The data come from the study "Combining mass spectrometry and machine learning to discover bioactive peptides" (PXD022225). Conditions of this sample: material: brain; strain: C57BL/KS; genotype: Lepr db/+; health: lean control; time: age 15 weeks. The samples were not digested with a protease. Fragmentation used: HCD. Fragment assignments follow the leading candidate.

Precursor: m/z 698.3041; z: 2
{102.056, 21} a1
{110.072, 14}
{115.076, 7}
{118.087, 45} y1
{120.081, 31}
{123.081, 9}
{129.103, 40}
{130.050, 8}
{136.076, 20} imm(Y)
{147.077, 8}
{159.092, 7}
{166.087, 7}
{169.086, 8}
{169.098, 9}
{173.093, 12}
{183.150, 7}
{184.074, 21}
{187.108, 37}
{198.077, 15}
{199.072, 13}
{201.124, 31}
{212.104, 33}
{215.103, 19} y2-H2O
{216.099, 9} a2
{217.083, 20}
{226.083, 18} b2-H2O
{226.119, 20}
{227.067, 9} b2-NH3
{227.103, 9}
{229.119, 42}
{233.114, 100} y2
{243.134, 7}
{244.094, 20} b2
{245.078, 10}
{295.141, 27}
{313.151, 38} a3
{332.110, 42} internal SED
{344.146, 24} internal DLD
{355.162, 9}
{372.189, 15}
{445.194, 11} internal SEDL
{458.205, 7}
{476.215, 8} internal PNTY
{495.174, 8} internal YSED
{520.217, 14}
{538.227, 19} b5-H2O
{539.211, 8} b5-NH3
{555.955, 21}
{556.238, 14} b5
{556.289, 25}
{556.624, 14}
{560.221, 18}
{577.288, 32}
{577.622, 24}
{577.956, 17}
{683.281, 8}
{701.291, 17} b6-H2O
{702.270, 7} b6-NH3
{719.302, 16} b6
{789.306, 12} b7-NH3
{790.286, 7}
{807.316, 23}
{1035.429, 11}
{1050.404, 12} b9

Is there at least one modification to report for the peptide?
No, none.

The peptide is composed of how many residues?
12 residues long.

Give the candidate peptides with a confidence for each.
* ENPNTYSEDLDV, probability 99%